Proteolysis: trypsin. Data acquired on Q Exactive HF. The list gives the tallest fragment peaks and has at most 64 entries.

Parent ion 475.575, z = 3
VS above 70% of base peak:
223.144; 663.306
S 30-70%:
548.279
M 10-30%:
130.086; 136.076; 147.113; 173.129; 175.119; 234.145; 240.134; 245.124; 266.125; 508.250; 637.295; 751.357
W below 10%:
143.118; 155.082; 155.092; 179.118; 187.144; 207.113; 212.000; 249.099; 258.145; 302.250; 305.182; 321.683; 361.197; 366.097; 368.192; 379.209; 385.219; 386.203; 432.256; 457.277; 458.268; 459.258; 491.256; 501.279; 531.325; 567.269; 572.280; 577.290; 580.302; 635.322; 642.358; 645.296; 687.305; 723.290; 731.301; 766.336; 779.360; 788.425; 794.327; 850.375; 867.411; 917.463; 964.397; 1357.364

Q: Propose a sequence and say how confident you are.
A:
1. HQLEEEQKQQK: 99%

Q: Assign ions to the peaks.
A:
- 147.11: y1
- 531.33: y4
- 788.43: y6
- 917.46: y7
- 580.30: y9²⁺
- 266.13: b2
- 379.21: b3
- 508.25: b4
- 637.30: b5
- 766.34: b6
- 130.09: y1-NH3
- 258.15: y2-NH3
- 385.22: y3-H2O
- 386.20: y3-NH3
- 642.36: y5-NH3
- 321.68: y5-NH3²⁺
- 635.32: y10-H2O²⁺
- 249.10: b2-NH3
- 361.20: b3-H2O
- 567.27: b9-NH3²⁺